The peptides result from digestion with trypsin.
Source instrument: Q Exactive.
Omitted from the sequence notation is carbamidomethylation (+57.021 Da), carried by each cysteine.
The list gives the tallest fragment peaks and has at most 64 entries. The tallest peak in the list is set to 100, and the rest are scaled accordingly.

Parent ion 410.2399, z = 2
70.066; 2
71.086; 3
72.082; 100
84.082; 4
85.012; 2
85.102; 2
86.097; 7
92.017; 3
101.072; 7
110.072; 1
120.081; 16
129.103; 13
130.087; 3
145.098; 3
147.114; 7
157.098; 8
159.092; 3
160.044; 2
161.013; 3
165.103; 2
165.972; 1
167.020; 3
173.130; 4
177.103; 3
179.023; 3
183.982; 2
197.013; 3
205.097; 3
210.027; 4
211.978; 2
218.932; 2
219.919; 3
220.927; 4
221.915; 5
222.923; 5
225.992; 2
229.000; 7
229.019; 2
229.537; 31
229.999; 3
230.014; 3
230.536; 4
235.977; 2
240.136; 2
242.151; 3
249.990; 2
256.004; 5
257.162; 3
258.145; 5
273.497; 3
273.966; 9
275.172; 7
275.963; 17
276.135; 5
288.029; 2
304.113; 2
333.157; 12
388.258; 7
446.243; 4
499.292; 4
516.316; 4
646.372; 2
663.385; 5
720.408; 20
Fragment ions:
147.114  y1
275.172  y2
388.258  y3
516.316  y4
663.385  y5
720.408  y6
157.098  b2
130.087  y1-NH3
257.162  y2-H2O
258.145  y2-NH3
499.292  y4-NH3
129.103  a2
177.103  int. GF-CO
205.097  int. GF
242.151  int. QI
276.135  int. FQ
333.157  int. GFQ
446.243  int. GFQI
72.082  imm(V)
84.082  imm(K-NH3)
86.097  imm(L/I)
101.072  imm(Q)
120.081  imm(F)
Candidates:
1. VGFQIQK, 99%
Calculated mass: 818.4650 Da
Precursor mass error: +0.3 ppm